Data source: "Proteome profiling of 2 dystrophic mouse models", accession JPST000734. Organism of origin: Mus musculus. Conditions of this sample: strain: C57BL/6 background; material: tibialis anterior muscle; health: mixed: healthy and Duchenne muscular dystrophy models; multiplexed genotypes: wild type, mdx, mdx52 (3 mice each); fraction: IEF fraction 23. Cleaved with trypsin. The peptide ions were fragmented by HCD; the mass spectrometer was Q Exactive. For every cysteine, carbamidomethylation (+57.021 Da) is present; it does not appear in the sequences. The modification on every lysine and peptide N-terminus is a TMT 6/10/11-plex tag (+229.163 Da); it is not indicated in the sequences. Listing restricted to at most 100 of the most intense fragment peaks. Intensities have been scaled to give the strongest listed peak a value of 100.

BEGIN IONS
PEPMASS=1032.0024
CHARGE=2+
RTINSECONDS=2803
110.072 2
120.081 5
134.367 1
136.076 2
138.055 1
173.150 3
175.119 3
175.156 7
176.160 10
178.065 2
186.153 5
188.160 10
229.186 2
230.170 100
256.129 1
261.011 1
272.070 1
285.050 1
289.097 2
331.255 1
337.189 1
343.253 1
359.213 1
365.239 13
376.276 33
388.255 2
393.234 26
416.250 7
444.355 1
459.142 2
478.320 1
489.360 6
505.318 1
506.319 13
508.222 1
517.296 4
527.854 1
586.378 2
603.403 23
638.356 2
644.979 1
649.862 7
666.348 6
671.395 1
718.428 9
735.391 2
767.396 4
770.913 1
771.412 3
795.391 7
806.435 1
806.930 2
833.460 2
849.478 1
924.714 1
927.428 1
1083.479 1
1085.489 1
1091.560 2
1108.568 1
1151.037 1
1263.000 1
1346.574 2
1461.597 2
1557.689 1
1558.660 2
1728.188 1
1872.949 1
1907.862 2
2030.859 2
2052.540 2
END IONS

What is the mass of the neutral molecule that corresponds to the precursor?
Computed: 2061.990 Da. Method: (m/z − 1.00728) × 2.

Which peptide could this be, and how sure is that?
YLCECQFDDNLK
Estimated probability: 99%

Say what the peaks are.
m/z 120.08: imm. F
m/z 136.08: imm. Y
m/z 230.17: cleaved tag
m/z 289.10: internal CQ
m/z 365.24: a1
m/z 376.28: y1
m/z 393.23: b1
m/z 478.32: a2
m/z 489.36: y2
m/z 506.32: b2
m/z 586.38: y3-NH3
m/z 603.40: y3
m/z 638.36: a3
m/z 666.35: b3
m/z 718.43: y4
m/z 767.40: a4
m/z 795.39: b4
m/z 833.46: y5
m/z 1083.48: b6
m/z 1091.56: y7-NH3
m/z 1557.69: y10

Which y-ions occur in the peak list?
y1, y2, y3, y4, y5 and y10.

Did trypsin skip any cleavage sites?
No, none.

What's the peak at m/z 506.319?
The peak at m/z 506.319 belongs to b2, i.e. the first 2 residues (YL), charge 1+.